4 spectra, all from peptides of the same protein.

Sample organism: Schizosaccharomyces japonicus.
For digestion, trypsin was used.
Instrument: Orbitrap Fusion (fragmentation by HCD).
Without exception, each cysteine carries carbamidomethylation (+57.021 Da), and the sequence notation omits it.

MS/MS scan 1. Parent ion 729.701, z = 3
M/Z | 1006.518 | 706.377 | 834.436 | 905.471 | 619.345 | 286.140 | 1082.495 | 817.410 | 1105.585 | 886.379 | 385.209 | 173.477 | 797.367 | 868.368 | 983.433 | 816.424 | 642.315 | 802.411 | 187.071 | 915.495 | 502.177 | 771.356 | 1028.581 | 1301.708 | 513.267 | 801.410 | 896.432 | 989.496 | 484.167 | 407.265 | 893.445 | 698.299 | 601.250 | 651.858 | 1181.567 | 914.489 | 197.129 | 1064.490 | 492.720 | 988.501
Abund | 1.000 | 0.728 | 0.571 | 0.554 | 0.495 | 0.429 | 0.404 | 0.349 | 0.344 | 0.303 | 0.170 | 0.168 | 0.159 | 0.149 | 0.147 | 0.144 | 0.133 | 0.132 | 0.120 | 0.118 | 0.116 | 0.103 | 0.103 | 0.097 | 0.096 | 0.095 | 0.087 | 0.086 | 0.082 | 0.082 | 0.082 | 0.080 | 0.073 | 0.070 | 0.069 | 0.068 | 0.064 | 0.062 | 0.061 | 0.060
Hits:
  GEVVQEEDPVVTAQSPDFLK [0.99]
Assignments: 407.265 is y3+, 619.345 is y5+, 706.377 is y6+, 834.436 is y7+, 905.471 is y8+, 1006.518 is y9+, 1105.585 is y10+, 1301.708 is y12+, 187.071 is b2+, 286.140 is b3+, 385.209 is b4+, 513.267 is b5+, 642.315 is b6+, 771.356 is b7+, 886.379 is b8+, 983.433 is b9+, 1082.495 is b10+, 1181.567 is b11+, 816.424 is y7-H2O+, 817.410 is y7-NH3+, 988.501 is y9-H2O+, 989.496 is y9-NH3+, 868.368 is b8-H2O+, 1064.490 is b10-H2O+, 197.129 is int. PV, 502.177 is int. QEED

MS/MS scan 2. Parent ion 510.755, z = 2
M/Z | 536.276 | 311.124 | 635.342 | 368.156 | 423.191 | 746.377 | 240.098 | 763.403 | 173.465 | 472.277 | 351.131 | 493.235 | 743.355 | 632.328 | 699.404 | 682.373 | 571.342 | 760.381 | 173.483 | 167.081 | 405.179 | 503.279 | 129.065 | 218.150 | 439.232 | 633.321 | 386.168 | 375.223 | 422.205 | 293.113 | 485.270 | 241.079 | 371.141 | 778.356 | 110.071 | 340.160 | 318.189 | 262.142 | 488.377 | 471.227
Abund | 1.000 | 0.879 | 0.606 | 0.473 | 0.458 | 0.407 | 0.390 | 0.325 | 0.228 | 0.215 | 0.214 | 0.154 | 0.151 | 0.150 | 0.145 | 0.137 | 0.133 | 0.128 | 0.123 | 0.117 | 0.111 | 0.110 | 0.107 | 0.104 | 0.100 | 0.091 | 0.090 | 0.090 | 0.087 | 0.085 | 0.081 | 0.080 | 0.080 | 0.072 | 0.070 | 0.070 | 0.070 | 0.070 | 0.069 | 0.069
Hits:
  EQQVLM[+15.9949]EK [0.98]
Assignments: 423.191 is y3+, 536.276 is y4+, 635.342 is y5+, 763.403 is y6+, 386.168 is b3+, 405.179 is y3-H2O+, 472.277 is y4-CH4SO+, 571.342 is y5-CH4SO+, 699.404 is y6-CH4SO+, 746.377 is y6-NH3+, 240.098 is b2-H2O+, 241.079 is b2-NH3+, 368.156 is b3-H2O+
Another precursor seems to contribute: EMQEQLDK [z=2] - 262.142 is y2+, 375.223 is y3+, 503.279 is y4+, 632.328 is y5+, 760.381 is y6+

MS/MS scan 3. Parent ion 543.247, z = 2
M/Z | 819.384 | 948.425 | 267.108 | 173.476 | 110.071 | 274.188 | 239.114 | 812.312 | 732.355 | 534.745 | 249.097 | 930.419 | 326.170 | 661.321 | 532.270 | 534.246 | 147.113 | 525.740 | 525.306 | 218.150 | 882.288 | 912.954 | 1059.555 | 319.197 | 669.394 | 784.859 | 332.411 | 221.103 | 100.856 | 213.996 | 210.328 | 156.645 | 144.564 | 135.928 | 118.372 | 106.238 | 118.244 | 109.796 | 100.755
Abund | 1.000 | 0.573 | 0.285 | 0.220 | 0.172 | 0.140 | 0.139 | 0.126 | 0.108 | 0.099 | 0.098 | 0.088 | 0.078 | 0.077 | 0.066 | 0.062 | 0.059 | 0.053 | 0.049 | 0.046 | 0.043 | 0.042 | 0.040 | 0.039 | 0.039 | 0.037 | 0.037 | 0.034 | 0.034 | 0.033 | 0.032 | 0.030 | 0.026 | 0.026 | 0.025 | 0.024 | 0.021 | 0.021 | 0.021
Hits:
  HESAEEEVR [0.99]
Assignments: 274.188 is y2+, 532.270 is y4+, 661.321 is y5+, 732.355 is y6+, 819.384 is y7+, 948.425 is y8+, 267.108 is b2+, 812.312 is b7+, 930.419 is y8-H2O+, 249.097 is b2-H2O+, 239.114 is a2+, 534.246 is p-H2O++, 110.071 is H immonium

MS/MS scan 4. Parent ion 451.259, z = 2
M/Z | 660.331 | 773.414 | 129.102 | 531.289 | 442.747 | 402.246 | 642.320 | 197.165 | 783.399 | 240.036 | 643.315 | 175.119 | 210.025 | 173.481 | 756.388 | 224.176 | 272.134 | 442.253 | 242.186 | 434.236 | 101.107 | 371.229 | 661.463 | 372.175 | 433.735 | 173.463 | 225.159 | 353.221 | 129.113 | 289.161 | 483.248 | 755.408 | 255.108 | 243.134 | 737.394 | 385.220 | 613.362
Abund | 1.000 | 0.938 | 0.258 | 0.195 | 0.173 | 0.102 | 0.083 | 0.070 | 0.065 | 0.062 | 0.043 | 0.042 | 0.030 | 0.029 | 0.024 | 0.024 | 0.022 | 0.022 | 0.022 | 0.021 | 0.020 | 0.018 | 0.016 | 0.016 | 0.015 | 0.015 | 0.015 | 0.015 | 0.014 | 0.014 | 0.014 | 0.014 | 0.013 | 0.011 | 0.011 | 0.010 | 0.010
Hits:
  KLEEINR [0.99]
Assignments: 175.119 is y1+, 289.161 is y2+, 402.246 is y3+, 531.289 is y4+, 660.331 is y5+, 773.414 is y6+, 242.186 is b2+, 371.229 is b3+, 272.134 is y2-NH3+, 385.220 is y3-NH3+, 642.320 is y5-H2O+, 755.408 is y6-H2O+, 756.388 is y6-NH3+, 224.176 is b2-H2O+, 225.159 is b2-NH3+, 353.221 is b3-H2O+, 483.248 is b4-NH3+, 101.107 is a1+, 442.253 is p-H2O++, 442.747 is p-NH3++, 243.134 is int. LE, 372.175 is int. LEE, 129.113 is R immonium

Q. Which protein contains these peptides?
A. RNA-binding protein (rmn1, B6K5G4).

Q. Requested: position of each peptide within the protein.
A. HESAEEEVR (6-14), GEVVQEEDPVVTAQSPDFLK (346-365), KLEEINR (387-393), EQQVLMEK (405-412).

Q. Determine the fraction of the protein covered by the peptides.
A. 7% coverage, from 44 of 589 residues.